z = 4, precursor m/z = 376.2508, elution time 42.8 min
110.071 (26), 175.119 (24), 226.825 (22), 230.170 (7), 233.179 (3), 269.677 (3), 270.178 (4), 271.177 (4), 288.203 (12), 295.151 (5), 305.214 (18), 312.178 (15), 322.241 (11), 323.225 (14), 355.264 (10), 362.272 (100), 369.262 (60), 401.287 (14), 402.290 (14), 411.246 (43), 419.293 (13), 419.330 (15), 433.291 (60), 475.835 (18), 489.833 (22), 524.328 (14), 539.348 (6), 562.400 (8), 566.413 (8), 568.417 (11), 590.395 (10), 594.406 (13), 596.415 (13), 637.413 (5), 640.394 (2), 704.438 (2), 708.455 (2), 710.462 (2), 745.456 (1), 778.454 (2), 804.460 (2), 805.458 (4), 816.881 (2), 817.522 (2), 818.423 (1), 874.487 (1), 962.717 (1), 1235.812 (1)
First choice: (tmtpro)-K(tmtpro)QLIVHR (0.99)
Formula: C56[13C]14H122N16[15N]4O15
Calculated mass: 1500.9750 Da
Mass error: -0.6 ppm
Explained intensity: 45%
Bonds covered: 6 of 6
Taxon: Bdellovibrio bacteriovorus
Order not fixed by the main ion series: none
Annotation:
110.071,Imm-H
175.119,y1
295.151,y2-NH3
305.214,tag ion
312.178,y2
369.262,b1++
411.246,y3
433.291,b2++
489.833,b3++
524.328,y4
637.413,y5

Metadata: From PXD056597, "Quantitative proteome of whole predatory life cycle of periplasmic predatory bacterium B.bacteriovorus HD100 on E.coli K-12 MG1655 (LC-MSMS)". Sample organism: Bdellovibrio bacteriovorus HD100. Experimental condition: strain: HD100 and K-12 MG1655; material: cell pellet; genotype: wild type; medium: Ca/HEPES buffer. Proteins were proteolysed with trypsin. The measurements were made on Orbitrap Fusion Lumos.